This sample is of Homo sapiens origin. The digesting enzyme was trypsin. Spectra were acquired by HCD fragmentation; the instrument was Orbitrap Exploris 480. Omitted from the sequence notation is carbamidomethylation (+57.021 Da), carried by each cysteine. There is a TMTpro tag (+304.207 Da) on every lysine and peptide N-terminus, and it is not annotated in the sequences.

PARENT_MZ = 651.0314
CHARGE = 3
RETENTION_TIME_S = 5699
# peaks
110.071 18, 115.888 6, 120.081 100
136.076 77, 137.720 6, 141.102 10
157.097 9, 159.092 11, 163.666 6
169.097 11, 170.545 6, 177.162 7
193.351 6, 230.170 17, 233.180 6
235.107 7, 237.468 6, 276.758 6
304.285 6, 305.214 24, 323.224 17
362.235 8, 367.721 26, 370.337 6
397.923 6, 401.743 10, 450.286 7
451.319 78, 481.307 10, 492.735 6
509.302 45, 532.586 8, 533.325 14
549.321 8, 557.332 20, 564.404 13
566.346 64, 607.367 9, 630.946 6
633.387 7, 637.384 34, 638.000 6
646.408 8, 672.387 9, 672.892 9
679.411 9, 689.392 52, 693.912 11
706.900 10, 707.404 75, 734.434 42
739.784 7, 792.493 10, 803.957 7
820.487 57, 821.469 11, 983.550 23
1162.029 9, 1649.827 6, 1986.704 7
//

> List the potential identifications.
GFPTIYFSPAN(deam)K
Certainty: secure

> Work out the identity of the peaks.
- F immonium, 120.081
- y1, 451.319
- Y immonium, 136.076
- b4, 707.404
- y2, 566.346
- b5, 820.487
- b4-18, 689.392
- b2, 509.302
- y4, 734.434
- y3, 637.384
- y4^2, 367.721
- whole tag, 305.214
- b6, 983.550
- int(PA), 169.097
- y5, 821.469
- int(PA-28), 141.102
- a5, 792.493
- a2, 481.307
- a4, 679.411
- b1, 362.235
- y2-17, 549.321
- int(FS), 235.107

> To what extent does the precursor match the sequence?
-1.2 ppm, based on a calculated m/z of 651.0322.

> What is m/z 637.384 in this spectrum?
m/z 637.384, ion y3, the last 3 residues (ANK), charge 1+.

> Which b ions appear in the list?
b1, b2, b4, b5 and b6.